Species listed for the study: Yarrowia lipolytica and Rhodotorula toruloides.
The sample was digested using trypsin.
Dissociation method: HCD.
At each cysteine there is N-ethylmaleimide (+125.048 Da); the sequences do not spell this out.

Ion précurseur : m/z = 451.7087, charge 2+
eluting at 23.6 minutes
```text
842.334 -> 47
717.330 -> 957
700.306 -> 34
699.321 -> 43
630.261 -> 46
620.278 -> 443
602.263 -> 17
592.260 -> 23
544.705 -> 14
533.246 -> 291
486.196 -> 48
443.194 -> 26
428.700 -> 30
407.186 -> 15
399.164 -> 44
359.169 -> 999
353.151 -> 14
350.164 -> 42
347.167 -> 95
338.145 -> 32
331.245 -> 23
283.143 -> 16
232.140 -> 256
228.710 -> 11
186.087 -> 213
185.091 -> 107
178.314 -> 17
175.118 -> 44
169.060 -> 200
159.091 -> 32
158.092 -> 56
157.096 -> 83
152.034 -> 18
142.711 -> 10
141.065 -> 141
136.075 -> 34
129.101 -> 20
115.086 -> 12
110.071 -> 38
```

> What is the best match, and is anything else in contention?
{"ANPSWDGR": 0.99}

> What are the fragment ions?
| m/z | ion |
|---|---|
| 175.118 | y_1 |
| 232.140 | y_2 |
| 347.167 | y_3 |
| 533.246 | y_4 |
| 620.278 | y_5 |
| 717.330 | y_6 |
| 359.169 | y_6^2+ |
| 186.087 | b_2 |
| 283.143 | b_3 |
| 602.263 | y_5-H2O |
| 699.321 | y_6-H2O |
| 700.306 | y_6-NH3 |
| 350.164 | y_6-H2O^2+ |
| 407.186 | y_7-H2O^2+ |
| 169.060 | b_2-NH3 |
| 158.092 | a_2 |
| 443.194 | parent-NH3^2+ |
| 157.096 | int PS-CO |
| 185.091 | int PS |
| 486.196 | int PSWD |
| 159.091 | imm W |

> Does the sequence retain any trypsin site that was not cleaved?
It has none.

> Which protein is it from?
BY PROTMAP: gi|472583675|gb|EMS21299.1| oxoglutarate/iron-dependent oxygenase [Rhodosporidium toruloides NP11] gi|647403281|emb|CDR49423.1| RHTO0S26e01442g1_1 [Rhodosporidium toruloides] (FGENESH: predicted gene_4.186, A0A0K3C9W0, Rhodotorula toruloides), residues 77 to 84; the same sequence is also encoded elsewhere (other genes: 1).

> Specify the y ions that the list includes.
y1, y2, y3, y4, y5 and y6.

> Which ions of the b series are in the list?
b2 and b3.